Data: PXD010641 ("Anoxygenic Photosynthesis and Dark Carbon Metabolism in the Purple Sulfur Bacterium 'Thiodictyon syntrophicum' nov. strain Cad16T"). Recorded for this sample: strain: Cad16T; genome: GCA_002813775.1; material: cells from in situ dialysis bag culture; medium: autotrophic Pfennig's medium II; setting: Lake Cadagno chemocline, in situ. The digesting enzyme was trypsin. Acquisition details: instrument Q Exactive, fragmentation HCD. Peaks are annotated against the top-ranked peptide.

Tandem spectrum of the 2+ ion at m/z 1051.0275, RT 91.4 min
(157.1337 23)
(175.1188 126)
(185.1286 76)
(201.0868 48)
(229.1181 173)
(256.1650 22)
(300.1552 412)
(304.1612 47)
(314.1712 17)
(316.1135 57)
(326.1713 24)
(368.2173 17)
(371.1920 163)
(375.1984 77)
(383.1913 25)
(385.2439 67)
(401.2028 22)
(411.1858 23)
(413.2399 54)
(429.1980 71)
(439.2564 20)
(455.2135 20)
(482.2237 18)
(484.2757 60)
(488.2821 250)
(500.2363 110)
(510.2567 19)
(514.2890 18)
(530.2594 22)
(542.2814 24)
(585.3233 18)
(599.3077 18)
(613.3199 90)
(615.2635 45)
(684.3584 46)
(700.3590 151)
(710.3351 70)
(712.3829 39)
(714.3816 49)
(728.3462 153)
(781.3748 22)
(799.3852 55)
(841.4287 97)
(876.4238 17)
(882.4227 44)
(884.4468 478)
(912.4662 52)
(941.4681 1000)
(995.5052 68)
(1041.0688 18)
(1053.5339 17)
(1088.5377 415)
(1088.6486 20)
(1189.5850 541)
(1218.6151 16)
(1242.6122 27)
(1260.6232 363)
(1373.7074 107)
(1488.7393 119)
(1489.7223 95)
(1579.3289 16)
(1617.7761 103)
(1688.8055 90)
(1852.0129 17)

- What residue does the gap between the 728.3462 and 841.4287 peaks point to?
  The interval measures 113.0825 and matches leucine or isoleucine (L/I), residue mass 113.0841.

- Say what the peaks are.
  y1+ +R at 175.1188, y2+ +E at 304.1612, y3+ +A at 375.1984, y4+ +L at 488.2821, y6+ +PD at 700.3590, y8+ +PS at 884.4468, y9+ +G at 941.4681, y10+ +F at 1088.5377, y11+ +T at 1189.5850, y12+ +A at 1260.6232, y13+ +L at 1373.7074, y14+ +D at 1488.7393, y15+ +E at 1617.7761, y16+ +A at 1688.8055, b2+ +LD at 229.1181, b3+ +A at 300.1552, b4+ +L at 413.2399, b5+ +A at 484.2757, b6+ +E at 613.3199, b7+ +D at 728.3462, b8+ +L at 841.4287, b9+ +A at 912.4662, y12-H2O+ at 1242.6122, b7-H2O+ at 710.3351, b10-H2O+ at 995.5052, a4+ at 385.2439, a6+ at 585.3233, internal AL-CO at 157.1337, internal AL at 185.1286, internal AE at 201.0868, internal ALA at 256.1650, internal LAE at 314.1712, internal AED at 316.1135, internal PDL at 326.1713, internal DALA at 371.1920, internal DLAT at 401.2028, internal LAED at 429.1980, internal PSPDL at 510.2567

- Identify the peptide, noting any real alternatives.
    LDALAEDLATFGPSPDLAER (very high)

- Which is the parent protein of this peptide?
  Hemerythrin (THSYN_10140, A0A2K8U6Q0), residues 87 to 106.

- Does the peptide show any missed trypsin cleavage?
  Zero missed sites.